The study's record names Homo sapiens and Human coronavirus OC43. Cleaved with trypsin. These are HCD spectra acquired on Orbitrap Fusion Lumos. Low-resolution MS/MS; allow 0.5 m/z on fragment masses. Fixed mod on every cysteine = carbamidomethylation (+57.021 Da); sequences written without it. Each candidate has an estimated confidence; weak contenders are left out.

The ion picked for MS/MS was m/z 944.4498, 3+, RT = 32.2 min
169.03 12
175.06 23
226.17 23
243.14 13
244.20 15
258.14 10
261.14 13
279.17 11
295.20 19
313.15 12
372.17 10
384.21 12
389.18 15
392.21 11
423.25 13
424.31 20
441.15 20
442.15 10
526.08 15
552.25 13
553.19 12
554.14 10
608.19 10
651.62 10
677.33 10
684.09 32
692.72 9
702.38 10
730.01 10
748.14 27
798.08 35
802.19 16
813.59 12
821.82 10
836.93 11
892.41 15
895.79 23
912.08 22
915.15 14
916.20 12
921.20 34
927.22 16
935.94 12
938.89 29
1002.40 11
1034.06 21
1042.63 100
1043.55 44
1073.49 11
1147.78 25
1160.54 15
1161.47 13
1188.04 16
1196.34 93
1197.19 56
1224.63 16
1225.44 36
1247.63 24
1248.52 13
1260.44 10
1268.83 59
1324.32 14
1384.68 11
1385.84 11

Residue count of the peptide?
The peptide has 27 residues.

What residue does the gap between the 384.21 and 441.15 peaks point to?
Spacing 56.94 -> glycine (G), residue mass 57.02.

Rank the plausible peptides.
APQSGPPLPSSGNEQHSSASIFEHVDR
Confidence in the match: confident, 99%
Alternatives: n/a

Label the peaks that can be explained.
ion	m/z
b2	169.03
y1	175.06
b3-H2O	279.17
y3-NH3	372.17
b4	384.21
y3	389.18
b5-H2O or b9(2+)	423.25
b5	441.15
y4	526.08
y22(3+)	798.08
y6	802.19
y14(2+)	821.82
y26(3+)	921.20
y8	1002.40
y19(2+)	1042.63
y9	1073.49
y21(2+)	1147.78
y10	1160.54
y10 isotope	1161.47
y22(2+)	1196.34
y23(2+)	1224.63
y11	1247.63
y11 isotope	1248.52
y12	1384.68
y12 isotope	1385.84

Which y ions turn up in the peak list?
y1, y3, y4, y6, y8, y9, y10, y11, y12, y14, y19, y21, y22, y23 and y26.